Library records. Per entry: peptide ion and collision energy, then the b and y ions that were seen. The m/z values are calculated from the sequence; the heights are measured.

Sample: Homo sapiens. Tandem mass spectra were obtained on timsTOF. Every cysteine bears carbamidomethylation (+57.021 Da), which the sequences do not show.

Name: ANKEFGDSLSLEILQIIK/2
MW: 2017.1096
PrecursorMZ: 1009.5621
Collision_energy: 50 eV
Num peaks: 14
260.197 63 y2
314.182 100 b3
373.281 45 y3
443.225 48 b4
501.340 51 y4
590.293 43 b5
614.424 26 y5
727.508 25 y6
762.342 66 b7
849.374 21 b8
856.550 32 y7
1056.666 24 y9
1169.750 31 y10
1428.831 46 y13

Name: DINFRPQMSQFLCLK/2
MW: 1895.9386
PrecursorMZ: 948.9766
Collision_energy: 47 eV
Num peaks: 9
260.197 61 y2
420.228 96 y3
533.312 24 y4
646.331 50 b5
680.380 100 y5
871.442 35 b7
895.471 76 y7
1407.724 47 y11
1477.726 61 b12

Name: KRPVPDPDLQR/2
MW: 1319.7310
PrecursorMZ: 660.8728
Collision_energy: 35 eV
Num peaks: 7
285.203 35 b2
303.178 16 y2
416.262 23 y3
628.341 100 y5
693.404 80 b6
905.484 32 b8
1036.542 4 y9

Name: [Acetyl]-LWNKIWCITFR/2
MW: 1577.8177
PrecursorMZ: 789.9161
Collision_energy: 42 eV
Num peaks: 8
322.187 41 y2
423.235 100 y3
456.224 47 b3
697.403 59 b5
882.429 76 y6
883.482 60 b6
995.513 33 y7
1123.608 54 y8

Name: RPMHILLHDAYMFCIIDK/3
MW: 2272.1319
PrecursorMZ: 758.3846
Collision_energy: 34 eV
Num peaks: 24
375.224 60 y3
431.260 64 b7++
488.308 41 y4
499.789 58 b8++
522.261 38 b4
557.303 44 b9++
592.821 32 b10++
648.339 54 y5
674.353 100 b11++
706.820 58 y11++
739.873 74 b12++
748.429 67 b6
861.513 38 b7
893.423 42 b14++
926.447 8 y7
949.965 6 b15++
998.572 40 b8
1006.507 39 b16++
1064.021 42 b17++
1089.511 47 y8
1160.548 34 y9
1184.636 42 b10
1275.575 63 y10
1412.634 22 y11